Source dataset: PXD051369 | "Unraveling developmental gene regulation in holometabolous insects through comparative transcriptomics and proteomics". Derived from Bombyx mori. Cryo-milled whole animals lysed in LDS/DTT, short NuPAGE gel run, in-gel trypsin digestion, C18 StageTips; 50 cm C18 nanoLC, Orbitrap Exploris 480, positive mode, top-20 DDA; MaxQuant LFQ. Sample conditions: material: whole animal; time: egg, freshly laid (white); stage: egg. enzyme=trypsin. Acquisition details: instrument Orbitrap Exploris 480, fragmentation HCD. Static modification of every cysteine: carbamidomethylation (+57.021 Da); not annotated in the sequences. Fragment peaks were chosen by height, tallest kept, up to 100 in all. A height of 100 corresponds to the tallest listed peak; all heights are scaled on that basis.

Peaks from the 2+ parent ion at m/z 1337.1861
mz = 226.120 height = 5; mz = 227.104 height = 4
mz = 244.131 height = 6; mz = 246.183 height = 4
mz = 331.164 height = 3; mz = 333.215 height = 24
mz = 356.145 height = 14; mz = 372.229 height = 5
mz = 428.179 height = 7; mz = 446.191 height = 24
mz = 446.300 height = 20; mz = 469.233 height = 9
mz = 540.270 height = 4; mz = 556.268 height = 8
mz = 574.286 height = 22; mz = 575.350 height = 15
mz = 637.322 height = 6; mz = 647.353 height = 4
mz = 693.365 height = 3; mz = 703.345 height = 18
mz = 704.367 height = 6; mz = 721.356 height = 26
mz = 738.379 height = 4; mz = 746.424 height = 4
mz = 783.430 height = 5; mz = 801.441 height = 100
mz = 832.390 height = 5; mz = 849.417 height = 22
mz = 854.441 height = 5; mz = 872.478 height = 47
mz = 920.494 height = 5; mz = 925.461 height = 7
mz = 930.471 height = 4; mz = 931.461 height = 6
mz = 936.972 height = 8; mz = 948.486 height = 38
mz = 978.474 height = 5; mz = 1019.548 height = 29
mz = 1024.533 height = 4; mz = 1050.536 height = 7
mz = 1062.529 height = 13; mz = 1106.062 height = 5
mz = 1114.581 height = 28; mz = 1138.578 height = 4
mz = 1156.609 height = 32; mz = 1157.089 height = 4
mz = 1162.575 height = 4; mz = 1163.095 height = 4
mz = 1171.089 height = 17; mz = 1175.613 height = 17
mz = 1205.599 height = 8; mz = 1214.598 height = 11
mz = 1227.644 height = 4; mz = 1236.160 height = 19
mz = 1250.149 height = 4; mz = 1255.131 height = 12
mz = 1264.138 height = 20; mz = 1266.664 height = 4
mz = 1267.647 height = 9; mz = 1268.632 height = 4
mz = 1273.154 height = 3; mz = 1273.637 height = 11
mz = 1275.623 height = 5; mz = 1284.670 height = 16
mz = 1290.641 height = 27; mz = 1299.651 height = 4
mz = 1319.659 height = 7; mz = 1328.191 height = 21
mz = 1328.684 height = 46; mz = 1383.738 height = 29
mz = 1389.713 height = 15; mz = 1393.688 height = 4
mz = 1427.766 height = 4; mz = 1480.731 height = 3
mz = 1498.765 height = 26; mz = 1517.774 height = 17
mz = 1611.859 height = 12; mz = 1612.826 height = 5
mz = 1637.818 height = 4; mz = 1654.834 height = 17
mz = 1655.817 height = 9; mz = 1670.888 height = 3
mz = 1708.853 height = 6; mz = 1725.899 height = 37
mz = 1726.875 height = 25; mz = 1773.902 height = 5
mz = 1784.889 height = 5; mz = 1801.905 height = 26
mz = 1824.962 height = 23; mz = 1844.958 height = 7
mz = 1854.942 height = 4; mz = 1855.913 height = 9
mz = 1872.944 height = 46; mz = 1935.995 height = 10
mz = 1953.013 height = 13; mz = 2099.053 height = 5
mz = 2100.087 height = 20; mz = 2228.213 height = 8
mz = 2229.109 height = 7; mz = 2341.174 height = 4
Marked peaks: [(246.18, "y2 +VK"), (333.22, "y3 +S"), (446.30, "y4 +I"), (575.35, "y5 +E"), (801.44, "y7 +PE"), (872.48, "y8 +A"), (1019.55, "y9 +F"), (1156.61, "y10 +H"), (1284.67, "y11 +Q"), (1383.74, "y12 +V"), (1498.77, "y13 +D"), (1611.86, "y14 +L"), (1725.90, "y15 +N"), (1824.96, "y16 +V"), (1953.01, "y17 +Q"), (2100.09, "y18 +F"), (1236.16, "y21++ +KDK"), (331.16, "b3 +SDK"), (446.19, "b4 +D"), (574.29, "b5 +K"), (721.36, "b6 +F"), (849.42, "b7 +Q"), (948.49, "b8 +V"), (1062.53, "b9 +N"), (1175.61, "b10 +L"), (1290.64, "b11 +D"), (1389.71, "b12 +V"), (1517.77, "b13 +Q"), (1654.83, "b14 +H"), (1801.91, "b15 +F"), (1872.94, "b16 +A"), (936.97, "b16++"), (2099.05, "b18 +PE"), (2341.17, "b20 +EI"), (1171.09, "b20++"), (1214.60, "b21++ +S"), (1264.14, "b22++ +V"), (783.43, "y7-H2O"), (1266.66, "y11-H2O"), (1267.65, "y11-NH3"), (1708.85, "y15-NH3"), (854.44, "y15-H2O++"), (1936.00, "y17-NH3"), (1227.64, "y21-NH3++"), (428.18, "b4-H2O"), (703.35, "b6-H2O"), (832.39, "b7-NH3"), (930.47, "b8-H2O"), (931.46, "b8-NH3"), (1637.82, "b14-NH3"), (1784.89, "b15-NH3"), (1854.94, "b16-H2O"), (1855.91, "b16-NH3"), (1162.58, "b20-NH3++"), (1205.60, "b21-H2O++"), (1255.13, "b22-H2O++"), (693.37, "a6"), (920.49, "a8"), (1773.90, "a15"), (1328.19, "prec-H2O++"), (1328.68, "prec-NH3++"), (227.10, "PE internal"), (244.13, "DK internal"), (356.15, "PEE internal"), (372.23, "KDK internal"), (469.23, "PEEI internal"), (556.27, "PEEIS internal")]
Proposed peptides:
- SDKDKFQVNLDVQHFAPEEISVK (99%)
Molecular formula: C119H185N31O39; Theoretical neutral mass: 2672.3446 Da; Precursor error: +4.9 ppm; Share of listed intensity explained: 84%; Cleavages seen: 20 of 22; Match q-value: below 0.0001; Organism: Bombyx mori; Neutral mass: 2672.358 Da; Residues the ladder does not order: S1-D2, P17-E18